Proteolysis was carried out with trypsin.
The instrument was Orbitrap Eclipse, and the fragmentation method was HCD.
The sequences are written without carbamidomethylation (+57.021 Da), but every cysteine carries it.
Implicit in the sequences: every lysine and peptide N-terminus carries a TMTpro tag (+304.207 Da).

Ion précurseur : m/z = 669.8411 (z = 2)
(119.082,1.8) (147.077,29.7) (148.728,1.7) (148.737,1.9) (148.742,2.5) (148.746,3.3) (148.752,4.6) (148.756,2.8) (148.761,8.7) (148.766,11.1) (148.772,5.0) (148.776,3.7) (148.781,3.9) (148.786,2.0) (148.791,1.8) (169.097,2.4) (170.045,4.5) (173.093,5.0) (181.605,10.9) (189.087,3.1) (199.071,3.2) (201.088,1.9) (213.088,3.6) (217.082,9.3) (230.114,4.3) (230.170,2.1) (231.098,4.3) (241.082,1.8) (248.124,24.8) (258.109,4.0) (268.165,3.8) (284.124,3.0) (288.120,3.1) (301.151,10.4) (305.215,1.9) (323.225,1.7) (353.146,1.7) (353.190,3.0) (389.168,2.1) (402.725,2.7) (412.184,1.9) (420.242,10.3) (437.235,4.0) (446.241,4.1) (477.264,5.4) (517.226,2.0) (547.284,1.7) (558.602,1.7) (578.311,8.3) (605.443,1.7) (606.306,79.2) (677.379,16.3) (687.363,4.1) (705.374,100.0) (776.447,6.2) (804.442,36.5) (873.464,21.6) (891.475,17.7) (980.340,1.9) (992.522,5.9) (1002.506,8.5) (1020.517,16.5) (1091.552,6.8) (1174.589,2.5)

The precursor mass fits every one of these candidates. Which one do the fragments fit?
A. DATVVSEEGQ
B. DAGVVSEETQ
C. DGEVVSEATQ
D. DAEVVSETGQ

C, that is, DGEVVSEATQ.

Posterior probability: 99%
Explained peaks: {"y_1": 147.077, "int(AT)": 173.093, "int(SE-CO)": 189.087, "int(SE-H2O)": 199.071, "int(EA)": 201.088, "int(SE)": 217.082, "y_2-H2O": 230.114, "y_2-NH3": 231.098, "y_2": 248.124, "int(SEA)": 288.120, "y_3-H2O": 301.151, "whole tag": 305.215, "int(SEAT)": 389.168, "b_1": 420.242, "b_2": 477.264, "y_5-H2O": 517.226, "a_3": 578.311, "b_3": 606.306, "a_4": 677.379, "b_4-H2O": 687.363, "b_4": 705.374, "a_5": 776.447, "b_5": 804.442, "b_6-H2O": 873.464, "b_6": 891.475, "a_7": 992.522, "b_7-H2O": 1002.506, "b_7": 1020.517, "b_8": 1091.552, "b_9-H2O": 1174.589}